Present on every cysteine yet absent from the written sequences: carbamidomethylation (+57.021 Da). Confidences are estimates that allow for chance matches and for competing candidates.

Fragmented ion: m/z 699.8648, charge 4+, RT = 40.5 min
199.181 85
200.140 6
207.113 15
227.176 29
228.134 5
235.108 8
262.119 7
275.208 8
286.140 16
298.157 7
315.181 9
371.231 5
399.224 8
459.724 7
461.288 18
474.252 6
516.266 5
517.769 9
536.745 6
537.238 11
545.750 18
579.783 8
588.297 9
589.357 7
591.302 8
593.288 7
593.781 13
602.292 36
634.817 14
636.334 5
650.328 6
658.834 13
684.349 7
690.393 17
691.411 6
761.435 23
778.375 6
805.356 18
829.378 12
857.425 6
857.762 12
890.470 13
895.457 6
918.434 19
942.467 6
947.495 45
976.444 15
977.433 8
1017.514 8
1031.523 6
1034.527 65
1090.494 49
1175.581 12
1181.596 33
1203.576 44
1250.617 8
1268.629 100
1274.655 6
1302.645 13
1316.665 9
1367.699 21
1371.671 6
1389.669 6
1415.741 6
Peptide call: ILGDLGSRDQFNLVSFSGEATQWKK
Estimated confidence: firm
Error: +2.1 ppm
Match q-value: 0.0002
Precursor neutral mass: 2795.430 Da
Order taken from the database: G3-D4, L5-N12, T21-Q22
Fragment assignments: 199.181 a(2); 200.140 internal NL-CO; 207.113 internal SF-CO; 227.176 b(2); 228.134 internal NL; 235.108 internal SF; 262.119 internal FN; 275.208 y(2); 286.140 internal LGD; 315.181 internal WK; 371.231 a(4); 399.224 b(4); 461.288 y(3); 474.252 y(8)++; 517.769 y(9)++; 591.302 y(10)++; 634.817 y(11)++; 658.834 b(12)++; 684.349 y(12)++; 690.393 y(5); 761.435 y(6); 857.425 y(23)+++; 857.762 y(23)+++ isotope; 890.470 y(7); 947.495 y(8); 1034.527 y(9); 1181.596 y(10); 1250.617 y(11)-H2O; 1268.629 y(11); 1316.665 b(12); 1367.699 y(12)

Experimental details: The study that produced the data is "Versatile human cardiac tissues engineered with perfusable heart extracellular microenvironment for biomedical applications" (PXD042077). organism=Sus scrofa domesticus. Conditions of this sample: material: decellularized heart extracellular matrix hydrogel. The digestion used trypsin. MS instrument: Q Exactive HF | fragmentation: HCD.